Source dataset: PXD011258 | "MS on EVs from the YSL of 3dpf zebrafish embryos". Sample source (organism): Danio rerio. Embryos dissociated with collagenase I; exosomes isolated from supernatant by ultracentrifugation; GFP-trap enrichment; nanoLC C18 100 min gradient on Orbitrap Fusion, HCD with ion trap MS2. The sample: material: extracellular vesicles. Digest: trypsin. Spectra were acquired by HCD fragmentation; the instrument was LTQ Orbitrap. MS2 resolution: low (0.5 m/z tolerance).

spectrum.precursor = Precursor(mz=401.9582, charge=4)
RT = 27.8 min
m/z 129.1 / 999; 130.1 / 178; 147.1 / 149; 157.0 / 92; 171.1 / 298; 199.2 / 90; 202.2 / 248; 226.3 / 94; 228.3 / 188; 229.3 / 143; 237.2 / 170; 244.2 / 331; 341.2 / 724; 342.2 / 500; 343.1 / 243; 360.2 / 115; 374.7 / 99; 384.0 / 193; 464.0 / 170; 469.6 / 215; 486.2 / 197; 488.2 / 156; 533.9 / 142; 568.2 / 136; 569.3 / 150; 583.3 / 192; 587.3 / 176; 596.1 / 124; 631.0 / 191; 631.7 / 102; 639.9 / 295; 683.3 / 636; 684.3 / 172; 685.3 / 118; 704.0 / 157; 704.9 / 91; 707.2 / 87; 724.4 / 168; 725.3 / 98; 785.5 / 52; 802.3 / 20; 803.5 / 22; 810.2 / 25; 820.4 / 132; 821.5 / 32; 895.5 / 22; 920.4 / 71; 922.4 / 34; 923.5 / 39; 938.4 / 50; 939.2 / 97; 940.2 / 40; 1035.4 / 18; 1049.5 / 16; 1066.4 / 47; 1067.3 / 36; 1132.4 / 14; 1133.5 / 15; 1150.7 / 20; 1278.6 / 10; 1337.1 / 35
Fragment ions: 147.1: y1 +K | 244.2: y2 +P | 341.2: y3 +P | 228.3: y4^2 +N | 683.3: y6 +PM | 820.4: y7 +H | 1278.6: y11 | 639.9: y11^2 | 704.0: y12^2 +K | 469.6: y12^3 | 199.2: b2 +VV | 785.5: b7 | 922.4: b8 +H | 1150.7: b10 +PM | 129.1: y1-18 | 226.3: y2-18 | 568.2: y5-18 | 569.3: y5-17 | 803.5: y7-17 | 631.0: y11-18^2 | 171.1: a2 or y3^2 | 384.0: y10^3 or b7-18^2 | 684.3: y6 13C | 821.5: y7 13C
Sequences that fit:
- VVKEDDVHPMNPPK | 99%
PTMs: none; Elemental formula: C70H113N19O22S; Error: +0.5 ppm; Explained intensity: 56%; Bonds covered: 8 of 13; Precursor neutral mass: 1603.804 Da